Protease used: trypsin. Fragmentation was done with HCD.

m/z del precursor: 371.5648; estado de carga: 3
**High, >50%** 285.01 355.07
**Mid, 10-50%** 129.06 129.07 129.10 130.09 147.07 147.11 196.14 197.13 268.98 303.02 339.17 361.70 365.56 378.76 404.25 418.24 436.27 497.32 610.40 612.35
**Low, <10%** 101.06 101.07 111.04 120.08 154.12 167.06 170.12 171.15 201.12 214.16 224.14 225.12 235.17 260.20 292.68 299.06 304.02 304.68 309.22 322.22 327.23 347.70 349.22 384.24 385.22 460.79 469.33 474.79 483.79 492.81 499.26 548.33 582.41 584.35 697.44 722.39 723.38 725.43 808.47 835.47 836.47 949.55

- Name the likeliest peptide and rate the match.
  {"QIDIRNLIK": "99%"}

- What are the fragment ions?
  - 147.11: y1
- 260.20: y2
- 322.22: y5^2
- 378.76: y6^2
- 436.27: y7^2
- 492.81: y8^2
- 483.79: b8^2
- 129.10: y1-H2O
- 130.09: y1-NH3
- 224.14: b2-H2O
- 225.12: b2-NH3
- 339.17: b3-H2O
- 304.68: b5-H2O^2
- 722.39: b6-H2O
- 723.38: b6-NH3
- 361.70: b6-H2O^2
- 835.47: b7-H2O
- 836.47: b7-NH3
- 418.24: b7-H2O^2
- 949.55: b8-NH3
- 474.79: b8-H2O^2
- 101.07: a1
- 214.16: a2
- 365.56: parent-H2O^3
- 384.24: internal-IRN
- 497.32: internal-IRNL
- 499.26: internal-DIRN

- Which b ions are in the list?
  b8.